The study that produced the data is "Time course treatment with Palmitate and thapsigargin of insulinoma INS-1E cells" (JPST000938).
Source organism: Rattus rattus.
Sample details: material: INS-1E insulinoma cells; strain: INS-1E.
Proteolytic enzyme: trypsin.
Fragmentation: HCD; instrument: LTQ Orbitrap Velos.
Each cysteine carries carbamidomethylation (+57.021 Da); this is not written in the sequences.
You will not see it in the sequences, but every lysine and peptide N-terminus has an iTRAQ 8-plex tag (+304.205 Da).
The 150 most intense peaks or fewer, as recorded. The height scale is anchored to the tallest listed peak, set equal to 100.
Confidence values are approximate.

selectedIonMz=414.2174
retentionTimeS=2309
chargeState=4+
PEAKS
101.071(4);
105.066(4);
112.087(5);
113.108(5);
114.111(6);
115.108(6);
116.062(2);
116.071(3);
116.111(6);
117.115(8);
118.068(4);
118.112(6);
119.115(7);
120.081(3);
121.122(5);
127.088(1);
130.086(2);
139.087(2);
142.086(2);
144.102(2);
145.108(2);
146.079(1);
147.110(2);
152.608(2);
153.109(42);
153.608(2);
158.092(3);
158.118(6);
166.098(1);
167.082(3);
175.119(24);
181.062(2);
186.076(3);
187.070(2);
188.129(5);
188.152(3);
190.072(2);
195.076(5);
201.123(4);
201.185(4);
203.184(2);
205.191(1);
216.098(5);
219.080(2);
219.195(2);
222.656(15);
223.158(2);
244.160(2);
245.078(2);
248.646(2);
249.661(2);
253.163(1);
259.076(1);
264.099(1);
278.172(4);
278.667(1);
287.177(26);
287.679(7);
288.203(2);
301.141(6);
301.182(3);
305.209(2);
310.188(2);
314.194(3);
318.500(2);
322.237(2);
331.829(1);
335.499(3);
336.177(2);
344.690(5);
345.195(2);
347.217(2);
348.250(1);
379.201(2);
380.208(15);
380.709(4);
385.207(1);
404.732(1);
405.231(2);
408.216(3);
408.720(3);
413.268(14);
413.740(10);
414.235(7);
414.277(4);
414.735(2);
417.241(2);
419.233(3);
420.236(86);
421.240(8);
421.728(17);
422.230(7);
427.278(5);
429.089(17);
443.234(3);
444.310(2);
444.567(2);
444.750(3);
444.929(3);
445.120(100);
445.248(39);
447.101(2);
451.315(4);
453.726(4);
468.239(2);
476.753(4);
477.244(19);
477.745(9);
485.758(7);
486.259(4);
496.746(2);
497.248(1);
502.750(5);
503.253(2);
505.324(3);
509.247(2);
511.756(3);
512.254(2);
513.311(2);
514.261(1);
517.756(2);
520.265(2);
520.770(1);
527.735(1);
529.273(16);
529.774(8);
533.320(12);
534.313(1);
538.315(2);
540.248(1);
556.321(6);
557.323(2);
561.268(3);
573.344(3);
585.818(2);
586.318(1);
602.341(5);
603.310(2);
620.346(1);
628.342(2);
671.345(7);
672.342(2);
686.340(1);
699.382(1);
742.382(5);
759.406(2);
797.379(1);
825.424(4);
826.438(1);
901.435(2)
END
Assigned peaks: 175.119 -> y1 +R, 444.310 -> y3 +LR, 222.656 -> y3(2+), 573.344 -> y4 +E, 287.177 -> y4(2+), 344.690 -> y5(2+) +D, 759.406 -> y6 +A, 380.208 -> y6(2+), 453.726 -> y7(2+) +M(ox), 517.756 -> y8(2+) +Q, 561.268 -> y9(2+) +S, 420.236 -> b1 +D, 533.320 -> b2 +L, 620.346 -> b3 +S, 158.092 -> y1-NH3, 314.194 -> y2-NH3, 427.278 -> y3-NH3, 556.321 -> y4-NH3, 278.172 -> y4-H2O(2+), 278.667 -> y4-NH3(2+), 671.345 -> y5-NH3, 336.177 -> y5-NH3(2+), 742.382 -> y6-NH3, 421.728 -> y7-CH4SO(2+), 485.758 -> y8-CH4SO(2+), 509.247 -> y8-NH3(2+), 529.273 -> y9-CH4SO(2+), 602.341 -> b3-H2O, 505.324 -> a2, 514.261 -> int(DELR), 101.071 -> immonium Q, 112.087 -> immonium R-NH3, 305.209 -> intact tag, 113.108 -> reporter ion, 114.111 -> reporter ion, 115.108 -> reporter ion, 116.111 -> reporter ion, 117.115 -> reporter ion, 118.112 -> reporter ion, 119.115 -> reporter ion, 121.122 -> reporter ion, 223.158 -> y3(2+) 13C, 287.679 -> y4(2+) 13C, 345.195 -> y5(2+) 13C, 380.709 -> y6(2+) 13C, 421.240 -> b1 13C, 422.230 -> y7-CH4SO(2+) 13C, 486.259 -> y8-CH4SO(2+) 13C, 529.774 -> y9-CH4SO(2+) 13C, 557.323 -> y4-NH3 13C, 672.342 -> y5-NH3 13C
Putative IDs:
1. DLSQM(ox)ADELRR: 0.99
Formula: C60[13C]7H116N21[15N]O24S | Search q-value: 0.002 | Precursor neutral mass: 1652.840 Da | Residues whose order the peaks leave open: L9-R10